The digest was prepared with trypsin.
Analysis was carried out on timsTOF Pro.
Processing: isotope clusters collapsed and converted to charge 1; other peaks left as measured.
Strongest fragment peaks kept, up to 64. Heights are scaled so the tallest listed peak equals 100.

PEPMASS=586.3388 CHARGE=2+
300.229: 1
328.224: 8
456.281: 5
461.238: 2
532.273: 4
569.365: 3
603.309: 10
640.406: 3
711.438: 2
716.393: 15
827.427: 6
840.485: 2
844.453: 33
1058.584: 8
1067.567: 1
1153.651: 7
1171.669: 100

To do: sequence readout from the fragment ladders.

The precursor ion at m/z 586.3388 carries charge 2+, so its neutral mass is 1170.663 Da.

y ladder from the C-terminus, baseline water + proton = 19.018:
y(n) 461.238: +442.220 = a gap, left open
y(n) 532.273: +71.035 = A
y(n) 603.309: +71.036 = A
y(n) 716.393: +113.084 = L/I
y(n) 844.453: +128.060 = Q
y(n) 1058.584: +214.131 = a gap (could be L/I + T, in either order)
The gap from the last y ion to the whole peptide (MH+) is 113.09, which corresponds to L/I

The b series goes from the N-terminus, and its starting value is a proton (1.007):
b(n) 328.224: +327.217 = a gap, left open
b(n) 456.281: +128.057 = Q
b(n) 569.365: +113.084 = L/I
b(n) 640.406: +71.041 = A
b(n) 711.438: +71.032 = A
b(n) 840.485: +129.047 = E
Spacing between the final b ion and MH+ minus water: 313.17 = a gap, left open

Reading, N- to C-terminus: L<214.131>QLAAE<313.17> (unresolved stretches are given as masses). Leu and Ile weigh the same, so both are written L.

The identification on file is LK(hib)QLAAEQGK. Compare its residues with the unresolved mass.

- K(hib): calculated 214.132, observed 214.131
- QGK: calculated 313.175, observed 313.17
Calculated mass 1170.661 Da; observed 1170.663 Da.

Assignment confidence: 0.90
Fragment ions: 300.229 [a2], 328.224 [b2], 456.281 [b3], 461.238 [y4], 532.273 [y5], 569.365 [b4], 603.309 [y6], 640.406 [b5], 711.438 [b6], 716.393 [y7], 827.427 [y8-17], 840.485 [b7], 844.453 [y8], 1058.584 [y9], 1171.669 [parent]